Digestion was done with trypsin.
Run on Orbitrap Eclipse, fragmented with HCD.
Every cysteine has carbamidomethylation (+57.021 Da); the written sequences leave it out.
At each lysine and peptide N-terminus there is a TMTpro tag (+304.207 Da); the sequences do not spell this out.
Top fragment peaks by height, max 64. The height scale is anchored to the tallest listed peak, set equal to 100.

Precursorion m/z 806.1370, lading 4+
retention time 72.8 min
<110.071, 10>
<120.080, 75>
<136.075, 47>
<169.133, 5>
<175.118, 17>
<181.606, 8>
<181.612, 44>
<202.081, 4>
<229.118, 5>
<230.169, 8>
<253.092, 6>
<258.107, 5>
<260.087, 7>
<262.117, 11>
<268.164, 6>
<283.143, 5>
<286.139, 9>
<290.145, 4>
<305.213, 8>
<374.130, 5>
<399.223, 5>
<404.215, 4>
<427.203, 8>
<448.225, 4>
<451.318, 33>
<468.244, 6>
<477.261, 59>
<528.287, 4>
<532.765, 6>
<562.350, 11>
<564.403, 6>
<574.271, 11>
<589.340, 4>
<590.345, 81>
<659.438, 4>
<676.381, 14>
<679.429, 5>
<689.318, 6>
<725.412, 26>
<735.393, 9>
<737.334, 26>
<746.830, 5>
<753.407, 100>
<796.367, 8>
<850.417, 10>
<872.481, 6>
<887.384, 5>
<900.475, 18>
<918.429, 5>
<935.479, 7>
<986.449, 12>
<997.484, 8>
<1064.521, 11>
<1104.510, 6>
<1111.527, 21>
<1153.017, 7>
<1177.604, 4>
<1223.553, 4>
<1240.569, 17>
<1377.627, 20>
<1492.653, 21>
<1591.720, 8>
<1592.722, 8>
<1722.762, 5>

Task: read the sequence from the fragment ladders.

Since the precursor at m/z 806.1370 has charge 4+, its neutral mass is 3220.519 Da.

y ions: C-terminus first, starting mass water plus a proton (19.018):
y1 175.118: +156.100 = R
y2 290.145: +115.027 = D
y3 427.203: +137.058 = H
y4 574.271: +147.068 = F
y5 737.334: +163.063 = Y
y6 850.417: +113.083 = L/I
y7 997.484: +147.067 = F
y8 1111.527: +114.043 = N
y9 1240.569: +129.042 = E
y10 1377.627: +137.058 = H
y11 1492.653: +115.026 = D
y12 1591.720: +99.067 = V
y13 1722.762: +131.042 = M
From: last y ion; to: whole peptide (MH+); difference: 1498.76 = a gap of unknown composition

In the b series, reading runs from the N-terminus and begins at a proton (1.007):
b2 477.261: +476.254 = possibly D + G, after taking off the terminal +304.21 (order not shown)
b3 590.345: +113.084 = L/I
b4 753.407: +163.062 = Y
b5 900.475: +147.068 = F

The complement of y 1722.762 lies 599.30 from b 900.475: a gap of unknown composition

The steps fix <476.254>LYF<599.30>MVDHENFLYFHDR, where a mass stands for residues that they leave open. Leu and Ile weigh the same, so both are written L.

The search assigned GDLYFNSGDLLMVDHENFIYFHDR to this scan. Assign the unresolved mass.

476.254 = [TMTpro]-GD (calculated 476.256)
599.30 = NSGDLL (calculated 599.291)
Its calculated mass is 3220.525 Da, and the precursor gives 3220.519.

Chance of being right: 0.99
Assignments:
Imm-H	110.07
Imm-F	120.08
Imm-Y	136.08
y1	175.12
internal NS	202.08
internal DL	229.12
internal DH	253.09
internal SGD	260.09
internal FN	262.12
internal GDL	286.14
y2	290.15
tag ion	305.21
internal NSGD	374.13
internal GDLL	399.22
y3	427.20
b2	477.26
a3	562.35
y4	574.27
b3	590.35
y10++	689.32
a4	725.41
b4-H2O	735.39
y5	737.33
y11++	746.83
b4	753.41
y12++	796.37
y6	850.42
a5	872.48
b5	900.48
y14++	918.43
y7	997.48
y18++	1104.51
y8	1111.53
y19-NH3++	1153.02
y9-NH3	1223.55
y9	1240.57
y10	1377.63
y11	1492.65
y12	1591.72
y12 isotope	1592.72
y13	1722.76